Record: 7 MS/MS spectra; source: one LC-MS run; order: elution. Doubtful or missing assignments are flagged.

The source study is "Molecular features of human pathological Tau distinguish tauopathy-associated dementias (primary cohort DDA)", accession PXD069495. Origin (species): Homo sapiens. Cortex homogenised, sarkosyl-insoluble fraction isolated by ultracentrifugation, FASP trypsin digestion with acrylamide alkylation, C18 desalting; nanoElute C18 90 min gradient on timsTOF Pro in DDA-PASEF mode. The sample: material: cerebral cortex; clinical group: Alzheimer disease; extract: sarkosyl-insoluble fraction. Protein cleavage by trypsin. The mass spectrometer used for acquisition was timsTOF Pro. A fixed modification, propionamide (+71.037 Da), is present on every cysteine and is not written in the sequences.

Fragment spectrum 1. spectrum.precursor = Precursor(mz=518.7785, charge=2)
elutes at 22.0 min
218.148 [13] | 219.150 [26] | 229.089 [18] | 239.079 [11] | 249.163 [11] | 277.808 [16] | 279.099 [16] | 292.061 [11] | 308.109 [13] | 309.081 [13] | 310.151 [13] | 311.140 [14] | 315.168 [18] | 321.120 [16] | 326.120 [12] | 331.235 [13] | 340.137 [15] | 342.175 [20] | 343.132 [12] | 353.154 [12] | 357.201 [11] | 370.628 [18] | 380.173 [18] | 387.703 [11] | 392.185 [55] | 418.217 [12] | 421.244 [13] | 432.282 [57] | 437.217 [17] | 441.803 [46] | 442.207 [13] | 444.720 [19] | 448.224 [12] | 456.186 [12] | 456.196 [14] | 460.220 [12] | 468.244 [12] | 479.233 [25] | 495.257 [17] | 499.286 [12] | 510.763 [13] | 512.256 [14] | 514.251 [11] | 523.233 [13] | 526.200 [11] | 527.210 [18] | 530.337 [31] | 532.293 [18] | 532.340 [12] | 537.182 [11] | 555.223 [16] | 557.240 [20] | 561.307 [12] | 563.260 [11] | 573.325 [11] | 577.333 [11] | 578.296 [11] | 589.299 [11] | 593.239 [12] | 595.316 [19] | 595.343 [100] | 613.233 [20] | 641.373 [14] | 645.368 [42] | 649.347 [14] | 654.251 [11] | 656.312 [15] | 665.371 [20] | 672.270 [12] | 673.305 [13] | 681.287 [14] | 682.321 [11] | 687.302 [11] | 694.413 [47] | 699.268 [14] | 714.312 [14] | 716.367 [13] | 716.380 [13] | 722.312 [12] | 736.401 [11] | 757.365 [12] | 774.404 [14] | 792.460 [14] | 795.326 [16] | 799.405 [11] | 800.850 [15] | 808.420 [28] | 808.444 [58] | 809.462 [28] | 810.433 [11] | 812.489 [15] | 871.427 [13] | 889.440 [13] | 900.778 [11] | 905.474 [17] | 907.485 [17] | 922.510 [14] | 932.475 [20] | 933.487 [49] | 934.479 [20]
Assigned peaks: y2 = 218.148; y3 = 331.235; y4 = 432.282; y5 = 595.343; y6 = 694.413; y7 = 808.444; y8 = 922.510; b2 = 229.089; b3 = 343.132; b4 = 442.207; y5-H2O = 577.333; y8-NH3 = 905.474
Peptide: NNNVYTIAK
Certainty: 99%

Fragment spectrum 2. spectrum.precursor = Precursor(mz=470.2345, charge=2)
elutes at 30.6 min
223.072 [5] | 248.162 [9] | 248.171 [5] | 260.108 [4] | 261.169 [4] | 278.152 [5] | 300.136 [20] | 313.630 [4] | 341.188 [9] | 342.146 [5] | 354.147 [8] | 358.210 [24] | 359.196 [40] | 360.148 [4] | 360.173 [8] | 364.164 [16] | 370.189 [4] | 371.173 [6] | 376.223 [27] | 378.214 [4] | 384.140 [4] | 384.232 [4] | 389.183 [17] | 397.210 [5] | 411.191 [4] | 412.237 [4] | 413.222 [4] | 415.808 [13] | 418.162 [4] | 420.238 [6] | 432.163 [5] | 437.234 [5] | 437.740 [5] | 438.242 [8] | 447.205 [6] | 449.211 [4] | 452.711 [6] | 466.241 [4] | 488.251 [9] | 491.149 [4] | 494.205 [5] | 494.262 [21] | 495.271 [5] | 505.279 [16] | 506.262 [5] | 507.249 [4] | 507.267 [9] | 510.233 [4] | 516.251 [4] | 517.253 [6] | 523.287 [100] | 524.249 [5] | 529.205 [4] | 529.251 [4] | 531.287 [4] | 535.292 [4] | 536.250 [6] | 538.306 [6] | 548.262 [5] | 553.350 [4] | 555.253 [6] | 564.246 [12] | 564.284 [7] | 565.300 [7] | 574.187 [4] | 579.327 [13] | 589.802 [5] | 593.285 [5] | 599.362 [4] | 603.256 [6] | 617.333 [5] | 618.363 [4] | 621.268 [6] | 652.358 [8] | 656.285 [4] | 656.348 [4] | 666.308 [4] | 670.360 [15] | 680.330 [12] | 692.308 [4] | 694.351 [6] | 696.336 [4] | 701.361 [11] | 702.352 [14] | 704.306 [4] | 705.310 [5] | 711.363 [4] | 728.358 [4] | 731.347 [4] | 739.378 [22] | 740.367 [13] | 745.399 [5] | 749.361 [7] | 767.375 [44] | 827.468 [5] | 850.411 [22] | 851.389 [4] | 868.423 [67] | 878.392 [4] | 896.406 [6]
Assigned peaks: y2 = 248.162; y3 = 376.223; y4 = 523.287; y5 = 670.360; y6 = 739.378; y6++ = 370.189; y7 = 868.423; b5 = 564.246; b6 = 692.308; y3-H2O = 358.210; y3-NH3 = 359.196; y4-H2O = 505.279; y4-NH3 = 506.262; y5-H2O = 652.358; y7-H2O = 850.411; y7-NH3 = 851.389; a5 = 536.250; int(S[Dehydrated]FF) = 364.164; int(FFQT) = 524.249
Peptide: AES[Dehydrated]FFQTK
Certainty: 80%
Competing matches: AE[Dehydrated]SFFQTK, probability 10%
The fragments leave the site open.

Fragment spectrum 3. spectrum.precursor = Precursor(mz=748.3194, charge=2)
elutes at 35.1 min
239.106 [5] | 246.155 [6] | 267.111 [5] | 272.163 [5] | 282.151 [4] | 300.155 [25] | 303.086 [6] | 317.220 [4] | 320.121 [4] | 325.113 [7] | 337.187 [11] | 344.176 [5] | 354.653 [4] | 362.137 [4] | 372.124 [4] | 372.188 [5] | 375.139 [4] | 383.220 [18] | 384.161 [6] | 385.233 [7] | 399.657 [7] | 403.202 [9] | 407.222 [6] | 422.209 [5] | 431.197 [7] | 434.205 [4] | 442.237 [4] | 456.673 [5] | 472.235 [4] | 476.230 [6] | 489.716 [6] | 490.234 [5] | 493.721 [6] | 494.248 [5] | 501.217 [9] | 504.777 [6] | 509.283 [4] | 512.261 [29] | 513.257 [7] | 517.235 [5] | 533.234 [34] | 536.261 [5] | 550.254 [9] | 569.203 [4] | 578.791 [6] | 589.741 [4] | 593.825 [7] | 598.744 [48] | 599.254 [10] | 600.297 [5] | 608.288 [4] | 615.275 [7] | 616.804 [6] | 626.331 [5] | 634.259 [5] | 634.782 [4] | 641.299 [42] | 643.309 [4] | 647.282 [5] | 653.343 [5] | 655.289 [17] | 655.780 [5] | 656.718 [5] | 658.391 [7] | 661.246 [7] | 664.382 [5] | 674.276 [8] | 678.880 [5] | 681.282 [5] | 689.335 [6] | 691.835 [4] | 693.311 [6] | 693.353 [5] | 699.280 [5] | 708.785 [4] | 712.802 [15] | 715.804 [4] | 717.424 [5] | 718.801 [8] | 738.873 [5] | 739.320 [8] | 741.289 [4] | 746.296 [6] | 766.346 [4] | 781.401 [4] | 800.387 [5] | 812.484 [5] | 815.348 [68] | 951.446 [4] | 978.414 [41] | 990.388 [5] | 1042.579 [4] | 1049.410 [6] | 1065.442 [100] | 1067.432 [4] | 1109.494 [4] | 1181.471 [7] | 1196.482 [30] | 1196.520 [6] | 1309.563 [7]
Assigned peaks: y2 = 246.155; y3 = 383.220; y4 = 512.261; y5 = 641.299; y6 = 815.348; y7 = 978.414; y7++ = 489.716; y8 = 1065.442; y8++ = 533.234; y9 = 1196.482; y9++ = 598.744; y10 = 1309.563; y10++ = 655.289; y11++ = 712.802; b3 = 300.155; b4 = 431.197; b6 = 681.282; y4-H2O = 494.248; y6-NH3++ = 399.657; y9-H2O++ = 589.741; a3 = 272.163; a4 = 403.202; p-H2O++ = 739.320; int(EH) = 267.111
Peptide: ADLMSYCEEHAR
Certainty: 99%

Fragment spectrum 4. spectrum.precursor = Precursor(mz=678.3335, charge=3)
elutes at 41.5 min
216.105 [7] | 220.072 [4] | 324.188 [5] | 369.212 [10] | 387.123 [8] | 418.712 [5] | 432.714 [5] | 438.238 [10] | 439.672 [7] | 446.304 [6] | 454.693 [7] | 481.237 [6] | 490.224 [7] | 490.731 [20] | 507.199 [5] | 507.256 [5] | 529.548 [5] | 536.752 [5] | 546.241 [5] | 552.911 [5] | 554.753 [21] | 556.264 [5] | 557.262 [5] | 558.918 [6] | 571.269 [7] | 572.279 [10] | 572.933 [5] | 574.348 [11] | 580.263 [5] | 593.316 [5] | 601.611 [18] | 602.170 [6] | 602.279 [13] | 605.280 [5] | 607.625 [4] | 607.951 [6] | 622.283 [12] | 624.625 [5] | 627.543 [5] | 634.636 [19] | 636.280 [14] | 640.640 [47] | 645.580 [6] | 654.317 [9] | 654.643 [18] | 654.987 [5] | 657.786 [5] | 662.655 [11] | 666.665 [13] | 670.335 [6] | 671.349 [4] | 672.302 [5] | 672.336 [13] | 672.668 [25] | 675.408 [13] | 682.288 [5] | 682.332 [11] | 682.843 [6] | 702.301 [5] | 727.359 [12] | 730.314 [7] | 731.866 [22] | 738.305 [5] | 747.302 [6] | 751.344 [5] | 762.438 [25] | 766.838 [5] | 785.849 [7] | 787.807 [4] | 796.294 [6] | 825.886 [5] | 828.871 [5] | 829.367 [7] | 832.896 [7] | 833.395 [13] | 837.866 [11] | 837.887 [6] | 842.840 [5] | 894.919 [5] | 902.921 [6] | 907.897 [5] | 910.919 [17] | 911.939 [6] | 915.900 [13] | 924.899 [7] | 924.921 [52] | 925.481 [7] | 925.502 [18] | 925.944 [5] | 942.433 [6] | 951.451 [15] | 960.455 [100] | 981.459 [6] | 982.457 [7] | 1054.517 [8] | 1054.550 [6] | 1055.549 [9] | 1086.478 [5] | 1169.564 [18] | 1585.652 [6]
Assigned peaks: y4 = 446.304; y5 = 574.348; y6 = 675.408; y7 = 762.438; y8 = 925.502; y9 = 1054.550; y10 = 1169.564; y12++ = 682.332; y13++ = 731.866; y15++ = 832.896; y17++ = 910.919; y18++ = 960.455; y18+++ = 640.640; b4 = 369.212; b6 = 571.269; b7 = 670.335; b8 = 727.359; b9++ = 432.714; b10++ = 490.224; b11++ = 554.753; b12++ = 636.280; b14++ = 730.314; b16++ = 837.866; y18-H2O++ = 951.451; b5-H2O = 438.238; b15-NH3++ = 785.849; b16-H2O++ = 828.871; b16-NH3++ = 829.367; p-H2O+++ = 672.336; p-NH3+++ = 672.668; y15++ isotope = 833.395
Peptide: IVSS[Dehydrated]SDVGHDEYSTQSLVK
Certainty: 40%
Competing matches: IVS[Dehydrated]SSDVGHDEYSTQSLVK, probability 40%; IVSSS[Dehydrated]DVGHDEYSTQSLVK, probability 5%; another sequence or form, probability 15%
The fragments leave the site open.

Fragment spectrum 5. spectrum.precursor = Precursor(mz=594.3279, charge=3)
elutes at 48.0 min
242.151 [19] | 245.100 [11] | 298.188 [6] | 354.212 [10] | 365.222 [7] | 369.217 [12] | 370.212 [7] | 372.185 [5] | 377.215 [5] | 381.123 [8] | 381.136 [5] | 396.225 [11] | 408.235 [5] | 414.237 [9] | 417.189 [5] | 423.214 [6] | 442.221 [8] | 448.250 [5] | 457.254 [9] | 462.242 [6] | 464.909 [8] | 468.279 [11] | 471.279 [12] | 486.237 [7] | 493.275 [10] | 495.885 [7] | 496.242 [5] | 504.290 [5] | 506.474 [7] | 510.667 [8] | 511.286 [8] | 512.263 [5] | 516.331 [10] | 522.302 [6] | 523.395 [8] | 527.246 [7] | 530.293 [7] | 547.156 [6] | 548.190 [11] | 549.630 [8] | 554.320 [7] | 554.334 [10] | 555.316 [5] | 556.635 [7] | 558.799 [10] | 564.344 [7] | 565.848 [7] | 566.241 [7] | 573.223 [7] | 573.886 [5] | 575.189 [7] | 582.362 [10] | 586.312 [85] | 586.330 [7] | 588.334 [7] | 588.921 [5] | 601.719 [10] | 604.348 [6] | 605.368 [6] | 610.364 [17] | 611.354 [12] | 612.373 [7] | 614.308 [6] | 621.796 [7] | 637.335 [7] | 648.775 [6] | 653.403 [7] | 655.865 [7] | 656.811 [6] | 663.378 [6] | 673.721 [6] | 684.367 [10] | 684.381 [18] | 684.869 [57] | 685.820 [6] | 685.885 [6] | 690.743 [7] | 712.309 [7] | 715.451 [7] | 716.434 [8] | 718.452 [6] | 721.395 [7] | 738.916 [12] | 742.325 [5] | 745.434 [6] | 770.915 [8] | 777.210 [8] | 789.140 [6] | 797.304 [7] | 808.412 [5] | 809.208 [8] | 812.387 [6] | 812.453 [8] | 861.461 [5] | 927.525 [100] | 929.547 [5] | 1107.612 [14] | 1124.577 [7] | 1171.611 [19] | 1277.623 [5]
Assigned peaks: y5 = 715.451; y7 = 927.525; y9 = 1171.611; y9++ = 586.312; y11++ = 684.367; y14+++ = 556.635; b2 = 242.151; b4 = 414.237; b5 = 511.286; b6 = 610.364; y6-H2O = 812.453; y9-CH4SO = 1107.612; b4-H2O = 396.225; b5-H2O = 493.275; a6 = 582.362; p-H2O+++ = 588.334; int(APVP) = 365.222
Peptide: LQTAPVPM[Oxidation]PDLK[GG]NVK
Certainty: 30%
Competing matches: another sequence or form, probability 70%

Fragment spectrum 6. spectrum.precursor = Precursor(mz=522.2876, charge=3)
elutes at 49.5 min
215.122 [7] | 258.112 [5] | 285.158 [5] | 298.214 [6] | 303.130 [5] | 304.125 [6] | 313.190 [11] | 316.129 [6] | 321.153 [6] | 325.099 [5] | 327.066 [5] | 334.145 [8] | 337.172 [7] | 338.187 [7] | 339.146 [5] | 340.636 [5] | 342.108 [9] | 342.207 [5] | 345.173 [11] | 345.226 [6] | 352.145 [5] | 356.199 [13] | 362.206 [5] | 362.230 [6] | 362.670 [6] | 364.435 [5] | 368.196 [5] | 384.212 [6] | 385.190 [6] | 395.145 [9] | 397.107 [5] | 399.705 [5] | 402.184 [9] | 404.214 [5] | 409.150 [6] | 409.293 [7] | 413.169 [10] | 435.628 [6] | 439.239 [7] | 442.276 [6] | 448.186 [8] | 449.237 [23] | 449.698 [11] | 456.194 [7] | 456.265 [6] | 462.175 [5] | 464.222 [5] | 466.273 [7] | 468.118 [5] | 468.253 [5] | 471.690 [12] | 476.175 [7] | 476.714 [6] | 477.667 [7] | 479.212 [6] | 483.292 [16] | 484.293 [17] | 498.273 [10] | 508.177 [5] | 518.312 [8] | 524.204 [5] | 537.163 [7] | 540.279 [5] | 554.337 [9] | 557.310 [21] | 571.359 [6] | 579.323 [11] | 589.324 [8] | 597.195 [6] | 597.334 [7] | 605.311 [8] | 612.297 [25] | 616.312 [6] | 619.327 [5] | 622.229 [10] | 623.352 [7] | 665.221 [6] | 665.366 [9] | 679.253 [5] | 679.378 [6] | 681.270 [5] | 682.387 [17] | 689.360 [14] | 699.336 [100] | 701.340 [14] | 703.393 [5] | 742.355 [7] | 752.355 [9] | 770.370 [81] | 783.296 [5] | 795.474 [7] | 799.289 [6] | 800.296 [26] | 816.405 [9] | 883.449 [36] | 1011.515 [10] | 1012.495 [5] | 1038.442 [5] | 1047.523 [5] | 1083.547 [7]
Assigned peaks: y3 = 362.206; y4 = 449.237; y5 = 612.297; y6 = 699.336; y7 = 770.370; y8 = 883.449; y9 = 1011.515; b3 = 298.214; b5 = 483.292; b6 = 554.337; b7 = 682.387; b8 = 795.474; y3-NH3 = 345.173; y7-H2O = 752.355; b5-NH3 = 466.273; b7-NH3 = 665.366; int(VNA) = 285.158; int(SQS) = 303.130; int(VVN) = 313.190
Peptide: VVVNAAQLASYSQSK
Certainty: 99%

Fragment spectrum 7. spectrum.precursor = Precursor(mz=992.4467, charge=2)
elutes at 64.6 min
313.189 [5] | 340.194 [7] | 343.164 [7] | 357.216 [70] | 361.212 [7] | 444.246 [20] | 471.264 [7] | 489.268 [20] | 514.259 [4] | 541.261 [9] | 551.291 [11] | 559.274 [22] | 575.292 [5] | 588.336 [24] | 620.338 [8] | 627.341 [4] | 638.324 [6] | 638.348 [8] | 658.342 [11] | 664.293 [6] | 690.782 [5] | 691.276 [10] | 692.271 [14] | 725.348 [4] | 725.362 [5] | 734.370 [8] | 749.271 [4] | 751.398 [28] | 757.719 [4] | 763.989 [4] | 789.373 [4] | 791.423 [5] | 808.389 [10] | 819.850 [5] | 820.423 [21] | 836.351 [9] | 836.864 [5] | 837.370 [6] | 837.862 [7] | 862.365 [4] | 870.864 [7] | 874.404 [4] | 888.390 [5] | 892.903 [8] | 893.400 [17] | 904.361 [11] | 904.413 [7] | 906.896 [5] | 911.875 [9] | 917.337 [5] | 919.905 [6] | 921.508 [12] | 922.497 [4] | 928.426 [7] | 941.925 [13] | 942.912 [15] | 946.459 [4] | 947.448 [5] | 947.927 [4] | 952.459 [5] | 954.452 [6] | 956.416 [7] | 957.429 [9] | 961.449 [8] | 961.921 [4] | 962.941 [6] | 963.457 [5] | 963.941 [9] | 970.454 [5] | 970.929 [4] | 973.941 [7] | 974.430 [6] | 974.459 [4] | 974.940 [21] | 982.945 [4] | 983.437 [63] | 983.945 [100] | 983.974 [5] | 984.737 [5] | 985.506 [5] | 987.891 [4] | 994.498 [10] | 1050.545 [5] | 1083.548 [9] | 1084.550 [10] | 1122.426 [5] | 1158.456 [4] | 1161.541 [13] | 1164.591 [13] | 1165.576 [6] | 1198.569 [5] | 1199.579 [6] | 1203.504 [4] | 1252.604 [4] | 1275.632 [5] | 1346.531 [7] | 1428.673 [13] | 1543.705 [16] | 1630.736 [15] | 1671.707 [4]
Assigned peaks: y3 = 361.212; y4 = 489.268; y5 = 588.336; y6 = 751.398; y8 = 921.508; y9 = 1050.545; y10 = 1164.591; y11 = 1346.531; y14 = 1671.707; y14++ = 836.351; y15++ = 892.903; y16++ = 928.426; b3 = 313.189; b6 = 638.348; y4-H2O = 471.264; y6-NH3 = 734.370; y16-NH3++ = 919.905; b6-H2O = 620.338; b8-NH3 = 917.337; p-H2O++ = 983.437; p-NH3++ = 983.945; int(VQD) = 343.164; y15++ isotope = 893.400
Peptide: QAIPLDENEGIYVQDVK, carrying an iron(III) ion in place of three protons (+52.911 Da) at an undetermined site
Certainty: 90%